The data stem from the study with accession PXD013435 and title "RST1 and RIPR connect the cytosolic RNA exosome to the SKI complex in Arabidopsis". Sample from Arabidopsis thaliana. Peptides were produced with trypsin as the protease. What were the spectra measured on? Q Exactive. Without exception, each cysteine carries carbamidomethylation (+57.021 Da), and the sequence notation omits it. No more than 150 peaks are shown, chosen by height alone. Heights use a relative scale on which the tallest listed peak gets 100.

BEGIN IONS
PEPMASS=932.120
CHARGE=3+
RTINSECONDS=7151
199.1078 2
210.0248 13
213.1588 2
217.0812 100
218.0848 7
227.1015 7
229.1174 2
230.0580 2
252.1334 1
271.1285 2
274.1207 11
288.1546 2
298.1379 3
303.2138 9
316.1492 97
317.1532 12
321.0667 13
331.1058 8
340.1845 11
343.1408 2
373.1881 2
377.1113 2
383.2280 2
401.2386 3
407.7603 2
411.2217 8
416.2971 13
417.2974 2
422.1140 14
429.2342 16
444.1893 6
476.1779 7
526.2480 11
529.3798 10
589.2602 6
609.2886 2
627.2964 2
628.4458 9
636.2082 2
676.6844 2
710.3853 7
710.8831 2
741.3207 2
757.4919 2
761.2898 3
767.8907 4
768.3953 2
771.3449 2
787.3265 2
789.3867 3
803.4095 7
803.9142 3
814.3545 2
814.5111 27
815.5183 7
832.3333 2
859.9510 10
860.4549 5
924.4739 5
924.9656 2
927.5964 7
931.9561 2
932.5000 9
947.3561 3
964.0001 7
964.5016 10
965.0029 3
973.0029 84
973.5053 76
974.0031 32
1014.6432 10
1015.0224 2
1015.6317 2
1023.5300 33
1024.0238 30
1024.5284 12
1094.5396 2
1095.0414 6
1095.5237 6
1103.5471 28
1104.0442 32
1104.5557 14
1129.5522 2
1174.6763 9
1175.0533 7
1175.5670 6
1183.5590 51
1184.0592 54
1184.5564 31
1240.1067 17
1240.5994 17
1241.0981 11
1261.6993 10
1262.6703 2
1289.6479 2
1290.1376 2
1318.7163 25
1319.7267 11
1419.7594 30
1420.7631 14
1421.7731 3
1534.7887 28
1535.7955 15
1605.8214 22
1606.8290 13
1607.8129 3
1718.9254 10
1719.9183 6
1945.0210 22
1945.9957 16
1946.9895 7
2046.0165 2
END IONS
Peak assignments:
- 303.2138: y2
- 416.2971: y3
- 529.3798: y4
- 628.4458: y5
- 757.4919: y6
- 814.5111: y7
- 407.7603: y7++
- 927.5964: y8
- 1014.6432: y9
- 1174.6763: y10
- 1261.6993: y11
- 1318.7163: y12
- 1419.7594: y13
- 710.3853: y13++
- 1534.7887: y14
- 767.8907: y14++
- 1605.8214: y15
- 803.4095: y15++
- 1718.9254: y16
- 859.9510: y16++
- 924.4739: y17++
- 1945.0210: y18
- 973.0029: y18++
- 1023.5300: y19++
- 1103.5471: y20++
- 1183.5590: y21++
- 1240.1067: y22++
- 1289.6479: y23++
- 217.0812: b2
- 316.1492: b3
- 429.2342: b4
- 589.2602: b5
- 964.0001: y18-H2O++
- 964.5016: y18-NH3++
- 1015.0224: y19-NH3++
- 1094.5396: y20-H2O++
- 1095.0414: y20-NH3++
- 1175.0533: y21-NH3++
- 298.1379: b3-H2O
- 411.2217: b4-H2O
- 832.3333: b7-H2O
- 288.1546: a3
- 401.2386: a4
- 199.1078: TP internal
- 213.1588: VI internal
- 227.1015: PE internal
- 229.1174: EV internal
- 274.1207: IC internal
- 321.0667: CC internal
- 340.1845: PEL internal
- 373.1881: VIC internal
- 422.1140: CCT internal
- 526.2480: PELAD internal
- 627.2964: PELADT internal
- 218.0848: b2 iso1
- 317.1532: b3 iso1
- 417.2974: y3 iso1
- 710.8831: y13++ iso1
- 768.3953: y14++ iso1
- 803.9142: y15++ iso1
- 815.5183: y7 iso1
- 860.4549: y16++ iso1
- 965.0029: y18-NH3++ iso1
- 973.5053: y18++ iso1
- 974.0031: y18++ iso2
- 1024.0238: y19++ iso1
- 1024.5284: y19++ iso2
- 1104.0442: y20++ iso1
- 1104.5557: y20++ iso2
- 1184.0592: y21++ iso1
- 1184.5564: y21++ iso2
- 1240.5994: y22++ iso1
- 1241.0981: y22++ iso2
- 1319.7267: y12 iso1
- 1420.7631: y13 iso1
- 1421.7731: y13 iso2
- 1535.7955: y14 iso1
- 1606.8290: y15 iso1
- 1719.9183: y16 iso1
Interpretation: SEVICCTPELADTGSCSLGEVIIKR - 99%
Modifications: only the fixed ones
Molecular formula: C115H196N32O42S3
Monoisotopic mass: 2793.3347 Da
Matched intensity: 91%
Measured neutral mass: 2793.338 Da